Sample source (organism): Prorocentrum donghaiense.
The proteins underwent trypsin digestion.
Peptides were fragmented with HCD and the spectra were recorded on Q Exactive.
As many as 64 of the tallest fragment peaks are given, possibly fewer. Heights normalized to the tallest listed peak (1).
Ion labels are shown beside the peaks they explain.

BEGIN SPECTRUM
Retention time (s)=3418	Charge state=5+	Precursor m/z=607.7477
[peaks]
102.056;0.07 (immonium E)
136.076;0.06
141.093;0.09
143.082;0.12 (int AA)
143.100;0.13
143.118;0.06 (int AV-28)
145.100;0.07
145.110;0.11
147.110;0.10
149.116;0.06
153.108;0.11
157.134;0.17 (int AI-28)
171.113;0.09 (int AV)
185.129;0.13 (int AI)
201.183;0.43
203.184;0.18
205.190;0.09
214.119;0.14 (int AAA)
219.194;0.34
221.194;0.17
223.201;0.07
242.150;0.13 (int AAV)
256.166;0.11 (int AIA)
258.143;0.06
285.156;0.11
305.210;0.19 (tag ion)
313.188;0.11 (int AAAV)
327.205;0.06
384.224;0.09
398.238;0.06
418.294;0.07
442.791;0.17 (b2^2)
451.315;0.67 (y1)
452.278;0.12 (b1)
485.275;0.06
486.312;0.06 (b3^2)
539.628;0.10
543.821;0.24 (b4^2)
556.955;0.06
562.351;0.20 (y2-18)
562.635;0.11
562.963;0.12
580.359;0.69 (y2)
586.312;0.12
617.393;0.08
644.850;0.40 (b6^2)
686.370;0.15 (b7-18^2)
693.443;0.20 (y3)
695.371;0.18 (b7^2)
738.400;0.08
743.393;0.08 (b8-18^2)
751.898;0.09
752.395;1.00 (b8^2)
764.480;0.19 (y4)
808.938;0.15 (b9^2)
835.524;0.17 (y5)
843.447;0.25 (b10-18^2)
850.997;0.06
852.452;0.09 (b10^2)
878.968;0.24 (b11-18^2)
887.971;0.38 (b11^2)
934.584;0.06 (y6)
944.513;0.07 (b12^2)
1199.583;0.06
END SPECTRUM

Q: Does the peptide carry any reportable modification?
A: Yes, specifically an iTRAQ 8-plex tag on the N-terminus, an iTRAQ 8-plex tag on K2 and an iTRAQ 8-plex tag on K21.

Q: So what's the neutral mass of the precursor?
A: Mass (neutral) 3033.702 Da, computed as (m/z − 1.00728) × 5.

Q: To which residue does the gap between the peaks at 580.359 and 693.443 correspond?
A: That is a gap of 113.084, so it matches leucine or isoleucine (L/I) (residue mass 113.084).

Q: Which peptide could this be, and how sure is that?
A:
1. (itraq8)-FK(itraq8)SDSDTNISAIAAAVAAIEK(itraq8) 99%

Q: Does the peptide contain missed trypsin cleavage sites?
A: Missed cleavages: 1; C-terminal to K2.

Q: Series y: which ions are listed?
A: y1, y2, y3, y4, y5 and y6.

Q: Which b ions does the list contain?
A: b1, b2, b3, b4, b6, b7, b8, b9, b10, b11 and b12.